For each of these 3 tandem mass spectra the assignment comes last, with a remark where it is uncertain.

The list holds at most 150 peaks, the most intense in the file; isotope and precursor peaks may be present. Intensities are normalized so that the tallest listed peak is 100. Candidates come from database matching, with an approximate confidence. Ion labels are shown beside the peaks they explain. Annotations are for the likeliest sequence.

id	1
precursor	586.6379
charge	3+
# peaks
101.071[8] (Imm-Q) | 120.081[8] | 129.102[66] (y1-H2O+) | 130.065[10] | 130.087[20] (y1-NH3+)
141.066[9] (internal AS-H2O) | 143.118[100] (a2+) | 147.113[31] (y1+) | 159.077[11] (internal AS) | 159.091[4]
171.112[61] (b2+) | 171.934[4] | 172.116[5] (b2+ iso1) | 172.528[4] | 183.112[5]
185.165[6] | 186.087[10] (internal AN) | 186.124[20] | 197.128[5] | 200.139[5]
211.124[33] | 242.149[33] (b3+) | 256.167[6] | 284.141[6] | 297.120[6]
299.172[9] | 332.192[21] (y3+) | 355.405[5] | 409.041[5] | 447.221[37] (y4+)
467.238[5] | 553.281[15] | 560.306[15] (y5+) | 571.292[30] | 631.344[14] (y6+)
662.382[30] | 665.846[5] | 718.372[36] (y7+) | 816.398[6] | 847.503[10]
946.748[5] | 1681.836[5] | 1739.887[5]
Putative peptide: GLAVEANASNISALN[Deamidated]GQK
Reliability: probable, 90%

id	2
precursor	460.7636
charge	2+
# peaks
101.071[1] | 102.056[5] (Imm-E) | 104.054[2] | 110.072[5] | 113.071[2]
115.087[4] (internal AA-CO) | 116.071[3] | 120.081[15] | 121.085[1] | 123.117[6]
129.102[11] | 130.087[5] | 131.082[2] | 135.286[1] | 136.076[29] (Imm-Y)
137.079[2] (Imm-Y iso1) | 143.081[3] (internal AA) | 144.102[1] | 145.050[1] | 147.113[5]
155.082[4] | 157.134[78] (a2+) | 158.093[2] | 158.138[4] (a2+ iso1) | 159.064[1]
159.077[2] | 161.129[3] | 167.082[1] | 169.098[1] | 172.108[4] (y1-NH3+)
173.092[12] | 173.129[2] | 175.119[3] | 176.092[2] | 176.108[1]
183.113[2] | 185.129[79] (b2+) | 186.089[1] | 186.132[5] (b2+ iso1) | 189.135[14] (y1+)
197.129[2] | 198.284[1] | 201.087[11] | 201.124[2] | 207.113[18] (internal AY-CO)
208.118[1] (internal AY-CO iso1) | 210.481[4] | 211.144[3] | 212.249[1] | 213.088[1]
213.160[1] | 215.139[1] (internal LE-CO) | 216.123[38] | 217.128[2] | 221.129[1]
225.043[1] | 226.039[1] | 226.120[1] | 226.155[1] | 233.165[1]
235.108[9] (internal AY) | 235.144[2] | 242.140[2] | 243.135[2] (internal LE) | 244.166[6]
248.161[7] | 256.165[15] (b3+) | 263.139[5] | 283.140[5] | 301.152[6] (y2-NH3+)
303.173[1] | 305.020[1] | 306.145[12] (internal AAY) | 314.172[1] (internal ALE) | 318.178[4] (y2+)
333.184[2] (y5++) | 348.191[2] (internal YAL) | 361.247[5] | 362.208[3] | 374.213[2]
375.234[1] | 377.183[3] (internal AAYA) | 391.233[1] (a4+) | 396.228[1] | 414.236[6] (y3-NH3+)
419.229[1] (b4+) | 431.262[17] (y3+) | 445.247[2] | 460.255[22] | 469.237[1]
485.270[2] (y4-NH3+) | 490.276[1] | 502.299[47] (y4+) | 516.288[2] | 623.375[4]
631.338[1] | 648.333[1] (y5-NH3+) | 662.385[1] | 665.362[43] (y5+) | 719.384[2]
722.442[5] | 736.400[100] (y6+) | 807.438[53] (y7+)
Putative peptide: LAAYALER[Methyl]
Reliability: uncertain, 60%
Close rivals: LAAYALE[Methyl]R (outside chance, 30%)
The doubt is over which residue is modified.

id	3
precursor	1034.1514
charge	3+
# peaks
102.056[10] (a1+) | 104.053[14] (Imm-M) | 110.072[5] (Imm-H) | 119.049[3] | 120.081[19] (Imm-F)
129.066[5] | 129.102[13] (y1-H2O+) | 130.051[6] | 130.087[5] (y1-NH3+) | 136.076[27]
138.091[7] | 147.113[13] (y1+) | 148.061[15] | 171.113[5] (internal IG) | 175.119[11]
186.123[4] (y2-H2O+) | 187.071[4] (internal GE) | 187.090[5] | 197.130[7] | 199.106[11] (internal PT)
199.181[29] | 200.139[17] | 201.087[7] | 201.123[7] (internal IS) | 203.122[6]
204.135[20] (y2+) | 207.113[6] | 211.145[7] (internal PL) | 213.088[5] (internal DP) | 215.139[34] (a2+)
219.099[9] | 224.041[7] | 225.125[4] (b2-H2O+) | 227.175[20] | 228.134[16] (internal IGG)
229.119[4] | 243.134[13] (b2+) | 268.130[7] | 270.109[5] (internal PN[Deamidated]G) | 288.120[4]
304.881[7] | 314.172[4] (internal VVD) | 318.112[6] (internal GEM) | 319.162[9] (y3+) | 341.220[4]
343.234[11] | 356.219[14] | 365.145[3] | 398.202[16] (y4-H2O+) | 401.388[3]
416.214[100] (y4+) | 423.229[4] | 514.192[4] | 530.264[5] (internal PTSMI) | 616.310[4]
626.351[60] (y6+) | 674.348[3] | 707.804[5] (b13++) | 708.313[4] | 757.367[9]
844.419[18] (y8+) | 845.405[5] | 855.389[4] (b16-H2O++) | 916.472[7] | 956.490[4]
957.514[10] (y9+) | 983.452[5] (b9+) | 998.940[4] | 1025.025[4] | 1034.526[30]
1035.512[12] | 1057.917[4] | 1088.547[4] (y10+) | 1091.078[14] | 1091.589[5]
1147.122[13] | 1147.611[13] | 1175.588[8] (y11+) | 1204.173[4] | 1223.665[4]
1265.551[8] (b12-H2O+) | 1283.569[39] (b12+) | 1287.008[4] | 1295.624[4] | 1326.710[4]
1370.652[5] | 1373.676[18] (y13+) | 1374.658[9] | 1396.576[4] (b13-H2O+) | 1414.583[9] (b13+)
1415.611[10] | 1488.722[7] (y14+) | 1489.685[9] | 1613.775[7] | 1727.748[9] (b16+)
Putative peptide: EIGGNVHFENGEMVVDPTSMISMPLPN[Deamidated]GK
Reliability: secure, 99%

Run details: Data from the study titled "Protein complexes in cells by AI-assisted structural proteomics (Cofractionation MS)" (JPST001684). Organism(s): Bacillus subtilis subsp. subtilis str. 168. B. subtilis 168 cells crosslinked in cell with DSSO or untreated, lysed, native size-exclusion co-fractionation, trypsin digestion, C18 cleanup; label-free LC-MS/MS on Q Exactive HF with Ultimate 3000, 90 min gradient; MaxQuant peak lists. The digest was prepared with trypsin.